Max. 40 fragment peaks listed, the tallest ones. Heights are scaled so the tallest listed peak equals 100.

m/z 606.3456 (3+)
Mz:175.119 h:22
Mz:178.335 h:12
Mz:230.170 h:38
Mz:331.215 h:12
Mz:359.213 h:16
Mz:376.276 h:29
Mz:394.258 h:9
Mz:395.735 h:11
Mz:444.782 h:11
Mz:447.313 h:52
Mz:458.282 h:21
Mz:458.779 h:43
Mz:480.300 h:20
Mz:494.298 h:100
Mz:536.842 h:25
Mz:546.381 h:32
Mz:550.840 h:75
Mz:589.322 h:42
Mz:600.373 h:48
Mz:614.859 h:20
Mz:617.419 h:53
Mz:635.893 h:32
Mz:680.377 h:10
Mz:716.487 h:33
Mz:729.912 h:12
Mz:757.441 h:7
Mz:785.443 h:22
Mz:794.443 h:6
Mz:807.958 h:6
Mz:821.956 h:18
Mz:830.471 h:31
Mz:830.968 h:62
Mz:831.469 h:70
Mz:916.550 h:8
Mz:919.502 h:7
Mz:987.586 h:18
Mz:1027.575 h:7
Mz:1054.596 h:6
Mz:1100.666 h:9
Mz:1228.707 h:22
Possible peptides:
  (+229.16)-EVMPVLEEK(+229.16)ER [0.99]
PTMs: a TMT 6/10/11-plex tag on the N-terminus and a TMT 6/10/11-plex tag on K9
Formula: C74[13C]8H139N17[15N]2O24S
Theoretical neutral mass: 1816.0170 Da
Precursor mass error: -1.1 ppm
Share of listed intensity explained: 27%
Cleavages seen: 9 of 10
Source protein: Staphylococcal nuclease domain-containing protein 1 (SND1, Q7KZF4)
Species: Homo sapiens
Measured neutral mass: 1816.015 Da
Termini: one end was not made by the enzyme
Peak identities: y1+ = 175.12, tag ion = 230.17, y3++ = 331.22, b1+ = 359.21, y4++ = 395.74, b2+ = 458.28, b3+ = 589.32, y8++ = 614.86, y9++ = 680.38, y10++ = 729.91, b9++ = 757.44, b5+ = 785.44, b10++ = 821.96, y5+ = 919.50, b7+ = 1027.58, y8+ = 1228.71

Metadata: Sample: Homo sapiens. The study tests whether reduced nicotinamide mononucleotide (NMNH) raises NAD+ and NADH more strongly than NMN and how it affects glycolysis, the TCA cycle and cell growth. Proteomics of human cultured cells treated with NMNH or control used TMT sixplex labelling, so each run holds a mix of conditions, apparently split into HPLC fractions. Digestion was done with trypsin. MS2 spectra: HCD, acquired on Orbitrap Fusion Lumos.